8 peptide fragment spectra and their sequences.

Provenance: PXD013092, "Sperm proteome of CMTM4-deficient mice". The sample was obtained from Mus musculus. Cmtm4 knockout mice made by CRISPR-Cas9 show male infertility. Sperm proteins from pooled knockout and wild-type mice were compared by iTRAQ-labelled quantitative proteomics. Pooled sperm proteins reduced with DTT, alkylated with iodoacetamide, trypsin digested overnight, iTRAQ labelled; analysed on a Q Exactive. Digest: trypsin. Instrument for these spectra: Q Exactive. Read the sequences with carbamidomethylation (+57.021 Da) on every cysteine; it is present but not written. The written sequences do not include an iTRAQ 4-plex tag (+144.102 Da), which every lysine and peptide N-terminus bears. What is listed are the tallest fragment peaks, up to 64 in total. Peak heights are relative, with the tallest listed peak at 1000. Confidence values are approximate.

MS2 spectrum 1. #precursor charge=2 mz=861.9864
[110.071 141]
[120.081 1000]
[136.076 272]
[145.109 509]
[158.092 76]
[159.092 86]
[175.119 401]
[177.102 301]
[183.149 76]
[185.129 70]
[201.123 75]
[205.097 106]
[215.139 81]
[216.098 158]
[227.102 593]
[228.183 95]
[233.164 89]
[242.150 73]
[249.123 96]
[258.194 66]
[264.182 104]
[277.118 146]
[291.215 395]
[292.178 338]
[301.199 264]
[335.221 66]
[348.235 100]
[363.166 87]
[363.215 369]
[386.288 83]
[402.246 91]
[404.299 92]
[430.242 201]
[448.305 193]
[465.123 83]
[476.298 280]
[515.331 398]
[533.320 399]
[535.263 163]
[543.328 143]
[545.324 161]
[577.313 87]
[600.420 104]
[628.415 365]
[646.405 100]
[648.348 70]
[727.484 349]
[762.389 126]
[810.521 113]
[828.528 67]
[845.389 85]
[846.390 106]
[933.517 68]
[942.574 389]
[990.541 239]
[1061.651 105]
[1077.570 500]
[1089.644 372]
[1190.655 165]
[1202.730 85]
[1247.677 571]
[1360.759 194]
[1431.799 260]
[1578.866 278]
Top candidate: FALGLSGGSLVSMLAR
P(correct): 0.99
Mass error: -2.2 ppm | Explained intensity: 48% | Bond coverage: 9 of 15
Fragment ions: 175.119 is y1 | 577.313 is y5 | 933.517 is y9 | 990.541 is y10 | 1077.570 is y11 | 1190.655 is y12 | 1247.677 is y13 | 1360.759 is y14 | 1431.799 is y15 | 292.178 is b1 | 363.215 is b2 | 476.298 is b3 | 533.320 is b4 | 646.405 is b5 | 158.092 is y1-NH3 | 430.242 is y8-NH3 2+ | 264.182 is a1 | 335.221 is a2 | 448.305 is a3 | 185.129 is int(AL) | 201.123 is int(LS) | 242.150 is int(ALG) | 120.081 is imm(F) | 145.109 is tag ion

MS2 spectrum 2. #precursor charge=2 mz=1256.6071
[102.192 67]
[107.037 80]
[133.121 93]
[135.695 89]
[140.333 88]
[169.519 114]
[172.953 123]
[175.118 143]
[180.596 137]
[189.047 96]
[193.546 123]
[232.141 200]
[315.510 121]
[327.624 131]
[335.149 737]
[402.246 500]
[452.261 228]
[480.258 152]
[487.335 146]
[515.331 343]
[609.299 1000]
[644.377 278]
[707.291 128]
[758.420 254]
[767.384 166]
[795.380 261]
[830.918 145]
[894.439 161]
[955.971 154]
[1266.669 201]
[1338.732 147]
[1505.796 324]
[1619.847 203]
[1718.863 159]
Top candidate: SLGIENPVCQVSNYLFPDCR
P(correct): 0.90
Mass error: -0.5 ppm | Explained intensity: 36% | Bond coverage: 7 of 19 | Protein match: Malonyl-CoA-acyl carrier protein transacylase, mitochondrial (Mcat, Q8R3F5) | Location: 215-234
Fragment ions: 175.118 is y1 | 335.149 is y2 | 232.141 is b1 | 402.246 is b3 | 515.331 is b4 | 644.377 is b5 | 758.420 is b6 | 487.335 is a4

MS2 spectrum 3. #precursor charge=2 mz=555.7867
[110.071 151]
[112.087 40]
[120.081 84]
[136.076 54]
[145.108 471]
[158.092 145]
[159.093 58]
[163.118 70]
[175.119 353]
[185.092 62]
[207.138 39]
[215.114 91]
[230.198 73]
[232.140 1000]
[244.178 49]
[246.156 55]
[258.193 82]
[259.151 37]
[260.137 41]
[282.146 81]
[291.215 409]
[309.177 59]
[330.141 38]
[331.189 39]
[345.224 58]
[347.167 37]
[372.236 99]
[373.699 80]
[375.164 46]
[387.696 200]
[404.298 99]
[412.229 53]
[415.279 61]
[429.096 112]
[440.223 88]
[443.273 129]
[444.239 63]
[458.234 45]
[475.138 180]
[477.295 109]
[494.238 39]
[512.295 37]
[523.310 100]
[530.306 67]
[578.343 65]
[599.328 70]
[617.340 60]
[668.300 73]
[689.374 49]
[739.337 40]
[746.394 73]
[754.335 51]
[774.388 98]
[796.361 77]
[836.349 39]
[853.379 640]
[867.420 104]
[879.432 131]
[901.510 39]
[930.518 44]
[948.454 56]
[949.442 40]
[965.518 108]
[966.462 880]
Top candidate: LGGASSFDGR
P(correct): 0.99
Mass error: +0.1 ppm | Explained intensity: 50% | Bond coverage: 9 of 9 | Protein match: Carboxylesterase 1F (Ces1f, Q91WU0) | Location: 146-155
Fragment ions: 175.119 is y1 | 232.140 is y2 | 347.167 is y3 | 494.238 is y4 | 668.300 is y6 | 739.337 is y7 | 796.361 is y8 | 853.379 is y9 | 258.193 is b1 | 372.236 is b3 | 443.273 is b4 | 530.306 is b5 | 617.340 is b6 | 879.432 is b8 | 158.092 is y1-NH3 | 215.114 is y2-NH3 | 330.141 is y3-NH3 | 836.349 is y9-NH3 | 512.295 is b5-H2O | 599.328 is b6-H2O | 746.394 is b7-H2O | 230.198 is a1 | 415.279 is a4 | 112.087 is imm(R-NH3) | 120.081 is imm(F) | 145.108 is tag ion

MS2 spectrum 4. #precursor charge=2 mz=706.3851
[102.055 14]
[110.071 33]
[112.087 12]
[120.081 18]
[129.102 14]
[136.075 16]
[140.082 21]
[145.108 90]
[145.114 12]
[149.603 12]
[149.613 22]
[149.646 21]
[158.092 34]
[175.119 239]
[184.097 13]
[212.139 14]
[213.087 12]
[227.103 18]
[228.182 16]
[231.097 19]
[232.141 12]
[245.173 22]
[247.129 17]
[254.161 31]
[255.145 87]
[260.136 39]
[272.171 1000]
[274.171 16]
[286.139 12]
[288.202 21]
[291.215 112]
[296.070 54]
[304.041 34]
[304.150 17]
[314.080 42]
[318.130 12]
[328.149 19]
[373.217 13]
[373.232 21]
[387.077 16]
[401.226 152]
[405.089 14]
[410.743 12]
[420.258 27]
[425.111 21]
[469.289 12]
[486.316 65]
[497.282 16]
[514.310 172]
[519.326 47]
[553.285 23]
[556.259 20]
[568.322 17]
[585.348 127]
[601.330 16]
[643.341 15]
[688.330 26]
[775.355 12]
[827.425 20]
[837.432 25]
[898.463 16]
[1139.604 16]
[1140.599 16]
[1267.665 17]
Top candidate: QQLAPETLDPR
P(correct): 0.99
Mass error: -2.3 ppm | Explained intensity: 72% | Bond coverage: 7 of 10 | Protein match: Lamin tail domain-containing protein 2 (Lmntd2, Q0VET5) | Location: 61-71
Fragment ions: 175.119 is y1 | 272.171 is y2 | 601.330 is y5 | 827.425 is y7 | 898.463 is y8 | 1139.604 is y10 | 401.226 is b2 | 514.310 is b3 | 585.348 is b4 | 1140.599 is b9 | 158.092 is y1-NH3 | 254.161 is y2-H2O | 255.145 is y2-NH3 | 497.282 is b3-NH3 | 568.322 is b4-NH3 | 245.173 is a1 | 373.232 is a2 | 486.316 is a3 | 213.087 is int(DP) | 227.103 is int(PE) | 231.097 is int(ET) | 328.149 is int(PET) | 556.259 is int(PETLD) | 102.055 is imm(E) | 112.087 is imm(R-NH3) | 145.108 is tag ion

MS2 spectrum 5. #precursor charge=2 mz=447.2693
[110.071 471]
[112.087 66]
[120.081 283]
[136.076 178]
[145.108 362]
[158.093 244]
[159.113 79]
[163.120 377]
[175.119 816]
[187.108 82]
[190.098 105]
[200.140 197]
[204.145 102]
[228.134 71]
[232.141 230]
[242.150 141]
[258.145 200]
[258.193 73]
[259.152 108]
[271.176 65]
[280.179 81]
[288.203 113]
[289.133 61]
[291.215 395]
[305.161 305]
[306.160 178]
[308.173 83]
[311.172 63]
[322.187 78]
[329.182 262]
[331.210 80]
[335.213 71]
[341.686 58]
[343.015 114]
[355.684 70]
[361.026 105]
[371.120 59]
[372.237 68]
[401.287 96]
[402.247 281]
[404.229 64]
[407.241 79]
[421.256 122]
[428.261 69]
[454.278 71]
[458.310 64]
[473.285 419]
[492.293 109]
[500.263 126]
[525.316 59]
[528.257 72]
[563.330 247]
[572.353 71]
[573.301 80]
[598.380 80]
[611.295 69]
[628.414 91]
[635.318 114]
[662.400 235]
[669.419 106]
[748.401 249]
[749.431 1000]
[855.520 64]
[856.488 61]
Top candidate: SVAAVFR
P(correct): 0.99
Mass error: -1.3 ppm | Explained intensity: 40% | Bond coverage: 6 of 6
Fragment ions: 175.119 is y1 | 322.187 is y2 | 421.256 is y3 | 492.293 is y4 | 563.330 is y5 | 662.400 is y6 | 232.141 is b1 | 331.210 is b2 | 402.247 is b3 | 473.285 is b4 | 572.353 is b5 | 158.093 is y1-NH3 | 305.161 is y2-NH3 | 404.229 is y3-NH3 | 204.145 is a1 | 242.150 is int(VAA) | 112.087 is imm(R-NH3) | 120.081 is imm(F) | 145.108 is tag ion

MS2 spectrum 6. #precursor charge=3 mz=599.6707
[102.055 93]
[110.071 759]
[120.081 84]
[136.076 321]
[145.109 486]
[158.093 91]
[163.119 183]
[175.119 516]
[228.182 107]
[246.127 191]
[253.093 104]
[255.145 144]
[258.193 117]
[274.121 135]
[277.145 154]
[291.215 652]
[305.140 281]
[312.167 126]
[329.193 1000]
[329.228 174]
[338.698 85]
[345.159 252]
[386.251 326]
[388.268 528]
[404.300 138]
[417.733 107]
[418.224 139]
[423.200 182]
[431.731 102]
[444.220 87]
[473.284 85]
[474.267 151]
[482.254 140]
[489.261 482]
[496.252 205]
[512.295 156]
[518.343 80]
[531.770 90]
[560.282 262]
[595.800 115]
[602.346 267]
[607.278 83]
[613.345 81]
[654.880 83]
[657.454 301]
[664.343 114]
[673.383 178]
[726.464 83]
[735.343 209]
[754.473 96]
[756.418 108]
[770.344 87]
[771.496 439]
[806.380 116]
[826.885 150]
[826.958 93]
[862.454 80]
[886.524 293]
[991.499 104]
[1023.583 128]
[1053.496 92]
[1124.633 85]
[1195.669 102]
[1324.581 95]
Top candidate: CLALATHDNPLKR
P(correct): 0.99
Mass error: -3.8 ppm | Explained intensity: 45% | Bond coverage: 10 of 12 | Protein match: Sarcoplasmic/endoplasmic reticulum calcium ATPase 2 (Atp2a2, O55143) | Location: 560-572
Fragment ions: 175.119 is y1 | 657.454 is y4 | 329.228 is y4 2+ | 771.496 is y5 | 386.251 is y5 2+ | 886.524 is y6 | 1023.583 is y7 | 512.295 is y7 2+ | 1124.633 is y8 | 1195.669 is y9 | 654.880 is y10 2+ | 305.140 is b1 | 418.224 is b2 | 489.261 is b3 | 602.346 is b4 | 673.383 is b5 | 158.093 is y1-NH3 | 754.473 is y5-NH3 | 756.418 is b6-H2O | 277.145 is a1 | 253.093 is int(HD) | 110.071 is imm(H) | 145.109 is tag ion

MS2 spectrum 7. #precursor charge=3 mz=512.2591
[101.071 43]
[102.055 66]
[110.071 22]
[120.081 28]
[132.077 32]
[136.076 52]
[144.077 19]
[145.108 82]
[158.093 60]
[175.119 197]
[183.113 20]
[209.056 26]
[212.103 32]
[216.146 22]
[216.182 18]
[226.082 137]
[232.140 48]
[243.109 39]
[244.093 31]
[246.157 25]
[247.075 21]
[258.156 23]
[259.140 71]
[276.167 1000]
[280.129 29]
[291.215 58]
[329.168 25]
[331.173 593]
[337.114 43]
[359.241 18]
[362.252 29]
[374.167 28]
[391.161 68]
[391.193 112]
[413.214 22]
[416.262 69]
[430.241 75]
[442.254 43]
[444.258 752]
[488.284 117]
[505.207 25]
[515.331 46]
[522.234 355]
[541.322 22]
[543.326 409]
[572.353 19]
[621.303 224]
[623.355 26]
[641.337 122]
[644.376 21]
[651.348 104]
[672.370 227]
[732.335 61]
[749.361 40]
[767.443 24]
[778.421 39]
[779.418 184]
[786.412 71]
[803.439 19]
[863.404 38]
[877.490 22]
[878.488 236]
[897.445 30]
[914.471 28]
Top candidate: ADIVENQVMDTR
P(correct): 0.99
Mass error: -1.6 ppm | Explained intensity: 75% | Bond coverage: 11 of 11 | Protein match: Glutathione S-transferase Mu 1 (Gstm1, P10649) | Location: 97-108
Fragment ions: 175.119 is y1 | 276.167 is y2 | 391.193 is y3 | 522.234 is y4 | 621.303 is y5 | 749.361 is y6 | 863.404 is y7 | 216.146 is b1 | 331.173 is b2 | 444.258 is b3 | 543.326 is b4 | 672.370 is b5 | 786.412 is b6 | 914.471 is b7 | 158.093 is y1-NH3 | 258.156 is y2-H2O | 259.140 is y2-NH3 | 374.167 is y3-NH3 | 505.207 is y4-NH3 | 732.335 is y6-NH3 | 897.445 is b7-NH3 | 416.262 is a3 | 515.331 is a4 | 644.376 is a5 | 226.082 is int(EN-H2O) | 243.109 is int(NQ) | 244.093 is int(EN) | 247.075 is int(MD) | 101.071 is imm(Q) | 102.055 is imm(E) | 145.108 is tag ion

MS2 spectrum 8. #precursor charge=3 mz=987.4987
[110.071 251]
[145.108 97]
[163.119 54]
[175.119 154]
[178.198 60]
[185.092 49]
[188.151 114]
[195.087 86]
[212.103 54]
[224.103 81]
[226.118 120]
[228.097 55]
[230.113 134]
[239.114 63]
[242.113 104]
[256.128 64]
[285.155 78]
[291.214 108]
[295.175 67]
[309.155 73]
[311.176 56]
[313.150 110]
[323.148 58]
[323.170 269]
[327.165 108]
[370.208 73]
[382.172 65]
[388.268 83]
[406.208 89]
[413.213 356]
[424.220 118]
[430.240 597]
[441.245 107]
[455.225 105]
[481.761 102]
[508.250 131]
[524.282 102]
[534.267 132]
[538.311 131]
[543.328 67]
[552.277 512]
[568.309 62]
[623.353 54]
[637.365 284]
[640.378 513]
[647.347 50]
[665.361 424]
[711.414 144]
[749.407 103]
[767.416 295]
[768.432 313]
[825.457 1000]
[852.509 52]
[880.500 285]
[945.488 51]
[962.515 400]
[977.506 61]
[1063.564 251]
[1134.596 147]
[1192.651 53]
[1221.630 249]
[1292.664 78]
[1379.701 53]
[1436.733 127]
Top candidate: APPQTQLPSGASSGTGSASATHGGAPLPGTR
P(correct): 0.99
Mass error: -4.3 ppm | Explained intensity: 84% | Bond coverage: 18 of 30 | Protein match: Large proline-rich protein BAG6 (Bag6, Q9Z1R2) | Location: 88-118
Fragment ions: 175.119 is y1 | 430.240 is y4 | 543.328 is y5 | 640.378 is y6 | 711.414 is y7 | 768.432 is y8 | 825.457 is y9 | 962.515 is y10 | 481.761 is y10 2+ | 1063.564 is y11 | 1134.596 is y12 | 1221.630 is y13 | 1292.664 is y14 | 1379.701 is y15 | 1436.733 is y16 | 538.311 is b4 | 767.416 is b6 | 880.500 is b7 | 1192.651 is b11 | 413.213 is y4-NH3 | 623.353 is y6-NH3 | 945.488 is y10-NH3 | 749.407 is b6-H2O | 188.151 is a1 | 852.509 is a7 | 185.092 is int(PS) | 195.087 is int(HG) | 212.103 is int(QT-H2O) | 224.103 is int(PSG-H2O) | 226.118 is int(PQ) | 230.113 is int(QT) | 239.114 is int(TH) | 242.113 is int(PSG) | 256.128 is int(PGT) | 309.155 is int(PQT-H2O) | 313.150 is int(PSGA) | 323.148 is int(HGGA) | 323.170 is int(PPQ) | 327.165 is int(PQT) | 424.220 is int(PPQT) | 455.225 is int(PQTQ) | 552.277 is int(PPQTQ) | 568.309 is int(PQTQL) | 665.361 is int(PPQTQL) | 110.071 is imm(H) | 145.108 is tag ion